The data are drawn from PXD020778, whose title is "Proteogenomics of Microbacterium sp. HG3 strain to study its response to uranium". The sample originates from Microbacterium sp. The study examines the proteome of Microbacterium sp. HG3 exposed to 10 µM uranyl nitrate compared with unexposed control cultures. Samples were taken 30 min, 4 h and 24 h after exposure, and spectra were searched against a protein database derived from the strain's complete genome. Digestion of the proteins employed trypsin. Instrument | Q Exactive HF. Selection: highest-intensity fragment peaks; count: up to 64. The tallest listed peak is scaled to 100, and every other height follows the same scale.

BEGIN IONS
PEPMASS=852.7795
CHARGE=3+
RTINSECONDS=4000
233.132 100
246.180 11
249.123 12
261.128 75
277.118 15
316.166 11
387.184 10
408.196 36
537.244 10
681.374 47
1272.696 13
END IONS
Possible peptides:
  M(+15.99)LFEVGETVVYPHHGAATIIEVK [weak, 60%]
Peak labels: 246.180 = y(2) | 1272.696 = y(12) | 261.128 = b(2) | 408.196 = b(3) | 537.244 = b(4) | 233.132 = a(2) | 249.123 = int. FE-CO | 277.118 = int. FE